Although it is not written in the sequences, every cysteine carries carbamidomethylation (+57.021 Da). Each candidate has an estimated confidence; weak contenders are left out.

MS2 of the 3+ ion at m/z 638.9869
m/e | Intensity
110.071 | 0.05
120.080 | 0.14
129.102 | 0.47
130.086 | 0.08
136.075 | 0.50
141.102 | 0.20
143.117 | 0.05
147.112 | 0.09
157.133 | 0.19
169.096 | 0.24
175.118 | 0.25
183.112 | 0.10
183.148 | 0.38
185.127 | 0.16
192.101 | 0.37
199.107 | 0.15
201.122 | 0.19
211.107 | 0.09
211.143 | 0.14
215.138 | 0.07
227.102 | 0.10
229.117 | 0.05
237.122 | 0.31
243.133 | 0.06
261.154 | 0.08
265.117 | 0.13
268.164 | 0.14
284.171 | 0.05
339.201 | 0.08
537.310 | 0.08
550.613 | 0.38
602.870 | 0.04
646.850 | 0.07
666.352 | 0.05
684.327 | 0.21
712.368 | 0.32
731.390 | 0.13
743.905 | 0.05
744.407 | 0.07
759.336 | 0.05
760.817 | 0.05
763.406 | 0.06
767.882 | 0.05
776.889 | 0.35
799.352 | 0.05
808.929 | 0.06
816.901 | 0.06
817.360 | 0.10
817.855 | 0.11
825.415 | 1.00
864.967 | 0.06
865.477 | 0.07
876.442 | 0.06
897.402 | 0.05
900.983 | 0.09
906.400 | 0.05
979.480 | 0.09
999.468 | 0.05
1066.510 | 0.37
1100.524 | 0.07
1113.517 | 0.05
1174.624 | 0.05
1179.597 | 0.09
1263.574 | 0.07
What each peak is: 110.071 (imm(H)), 129.102 (y(1)-H2O), 130.086 (y(1)-NH3), 136.075 (imm(Y)), 147.112 (y(1)), 201.122 (a(2)), 211.107 (b(2)-H2O), 229.117 (b(2)), 284.171 (y(2)), 684.327 (y(6)), 799.352 (y(7)), 999.468 (y(9)), 1100.524 (y(10)), 1263.574 (y(11))
Top candidate: EVGVPAVYTSLDPSTDHK
Estimated probability: 90%
Alternative assignments: YTPEMLREEVEAYKR as its M+1 isotope (5%)
More than one peptide fits the precursor and some of the fragments.
Modifications: none
Molecular formula: C84H131N21O30
Calculated mass: 1913.9371 Da
Mass error: +0.9 ppm
Cleavages seen: 8 of 17
Neutral mass: 1913.939 Da
Order not shown by the fragments: E1-V2, G3-V7, S10-L11, P13-D16

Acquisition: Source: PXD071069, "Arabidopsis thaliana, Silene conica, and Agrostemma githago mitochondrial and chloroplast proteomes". The study asks how loss of mitochondrial tRNA and ribosomal protein genes has reshaped the mitochondrial translation machinery, by comparing proteomes of purified mitochondria, purified chloroplasts and total leaf tissue across flowering plants with different mitochondrial gene content. Two biological replicates were taken per species and sample type. This subset holds the Arabidopsis thaliana purified chloroplast replicates. Conditions of this sample: organism: Arabidopsis thaliana; strain: Col-0; material: purified chloroplasts from rosette leaves; time: about 9 weeks after sowing; medium: potting mix, short day (10 h light); extract: PreOmics iST lysis, S-trap tryptic digest. Protein cleavage by trypsin. Fragmentation by HCD; spectra measured on Q Exactive HF.